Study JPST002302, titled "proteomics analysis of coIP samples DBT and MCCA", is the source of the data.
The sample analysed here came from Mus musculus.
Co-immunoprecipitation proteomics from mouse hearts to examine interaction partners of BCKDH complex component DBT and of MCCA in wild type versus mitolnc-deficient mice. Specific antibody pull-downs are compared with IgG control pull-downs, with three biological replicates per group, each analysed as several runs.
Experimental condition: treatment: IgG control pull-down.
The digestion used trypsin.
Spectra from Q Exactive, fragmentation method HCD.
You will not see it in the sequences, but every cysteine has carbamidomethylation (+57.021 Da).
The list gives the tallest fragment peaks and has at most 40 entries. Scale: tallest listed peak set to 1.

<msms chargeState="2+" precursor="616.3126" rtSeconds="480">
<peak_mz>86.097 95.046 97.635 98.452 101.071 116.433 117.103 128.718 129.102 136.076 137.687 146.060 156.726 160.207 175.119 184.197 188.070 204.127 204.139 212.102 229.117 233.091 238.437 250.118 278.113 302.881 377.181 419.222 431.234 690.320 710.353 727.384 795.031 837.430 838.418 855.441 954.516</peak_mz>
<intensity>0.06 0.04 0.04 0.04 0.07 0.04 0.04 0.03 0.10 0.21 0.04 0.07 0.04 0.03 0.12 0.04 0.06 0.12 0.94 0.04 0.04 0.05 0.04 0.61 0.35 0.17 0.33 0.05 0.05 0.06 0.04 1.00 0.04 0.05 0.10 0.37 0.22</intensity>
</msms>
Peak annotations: 727.384 is y6, 250.118 is a2, 855.441 is y7, 278.113 is b2, 377.181 is b3, 954.516 is y8, 136.076 is Imm-Y, 175.119 is y1, 838.418 is y7-NH3, 101.071 is Imm-Q, 431.234 is y3, 710.353 is y6-NH3
Sequence: NYVQPQAQQR
Probability correct: 0.99
Modifications: none; Chemical formula: C52H82N18O17; Precursor error: +0.1 ppm; Intensity explained: 60%; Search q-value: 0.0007; Protein: C-Cbl associated protein (Sorbs1, A0A1L7NR63); Location: 679-688; Protein's organism: Mus musculus; Measured neutral mass: 1230.611 Da; Residues whose order the peaks leave open: N1-Y2, P5-A7